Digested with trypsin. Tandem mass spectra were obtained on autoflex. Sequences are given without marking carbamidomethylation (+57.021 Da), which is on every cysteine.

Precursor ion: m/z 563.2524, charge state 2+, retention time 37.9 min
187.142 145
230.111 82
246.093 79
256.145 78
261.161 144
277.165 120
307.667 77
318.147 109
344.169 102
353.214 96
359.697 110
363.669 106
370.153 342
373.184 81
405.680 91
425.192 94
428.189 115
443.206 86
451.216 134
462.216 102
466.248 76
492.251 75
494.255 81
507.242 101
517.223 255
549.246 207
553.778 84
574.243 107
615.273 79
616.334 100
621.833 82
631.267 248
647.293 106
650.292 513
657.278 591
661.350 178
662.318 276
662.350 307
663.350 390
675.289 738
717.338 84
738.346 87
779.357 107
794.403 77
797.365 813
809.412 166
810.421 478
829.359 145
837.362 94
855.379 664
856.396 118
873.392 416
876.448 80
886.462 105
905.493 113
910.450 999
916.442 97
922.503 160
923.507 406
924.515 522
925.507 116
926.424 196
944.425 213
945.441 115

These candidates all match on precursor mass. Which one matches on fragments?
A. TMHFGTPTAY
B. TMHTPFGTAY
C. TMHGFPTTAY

TMHFGTPTAY, candidate A. b and y ions matched in the spectrum: 7 for A, 3 for B and 4 for C.

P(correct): 99%
Fragment assignments: 675.289 -> b6; 855.379 -> b8-H2O; 657.278 -> b6-H2O; 873.392 -> b8; 370.153 -> b3; 517.223 -> b4; 944.425 -> b9; 926.424 -> b9-H2O; 451.216 -> y4; 428.189 -> b8-H2O^2; 574.243 -> b5; 647.293 -> a6; 738.346 -> y7-H2O